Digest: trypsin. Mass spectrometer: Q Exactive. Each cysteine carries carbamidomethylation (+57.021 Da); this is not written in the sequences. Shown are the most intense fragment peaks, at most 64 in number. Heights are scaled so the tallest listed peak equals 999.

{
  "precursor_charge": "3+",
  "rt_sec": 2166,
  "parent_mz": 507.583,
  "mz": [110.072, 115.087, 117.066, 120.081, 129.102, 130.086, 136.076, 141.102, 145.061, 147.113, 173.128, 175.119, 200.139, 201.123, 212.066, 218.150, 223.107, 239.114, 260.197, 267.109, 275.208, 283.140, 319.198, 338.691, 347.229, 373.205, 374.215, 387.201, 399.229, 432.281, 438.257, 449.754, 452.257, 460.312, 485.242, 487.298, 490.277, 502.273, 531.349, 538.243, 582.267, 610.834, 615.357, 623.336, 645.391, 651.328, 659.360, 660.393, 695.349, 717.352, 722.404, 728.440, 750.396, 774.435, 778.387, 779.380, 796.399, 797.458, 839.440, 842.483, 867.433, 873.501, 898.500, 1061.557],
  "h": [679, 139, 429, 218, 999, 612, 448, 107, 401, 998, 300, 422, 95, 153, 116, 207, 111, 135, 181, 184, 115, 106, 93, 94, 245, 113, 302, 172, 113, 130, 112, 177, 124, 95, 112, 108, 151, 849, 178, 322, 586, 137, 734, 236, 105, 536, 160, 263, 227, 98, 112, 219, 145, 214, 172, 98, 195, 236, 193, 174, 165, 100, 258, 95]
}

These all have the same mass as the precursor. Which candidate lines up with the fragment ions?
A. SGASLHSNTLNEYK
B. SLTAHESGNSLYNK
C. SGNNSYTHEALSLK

It is C, SGNNSYTHEALSLK.

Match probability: 0.99
Interpreted peaks:
mz,ion
110.072,Imm-H
117.066,a2
129.102,y1-H2O
130.086,y1-NH3
136.076,Imm-Y
145.061,b2
147.113,y1
260.197,y2
347.229,y3
399.229,y7^2
449.754,y8^2
460.312,y4
531.349,y5
660.393,y6
717.352,y13^2
797.458,y7
898.500,y8
1061.557,y9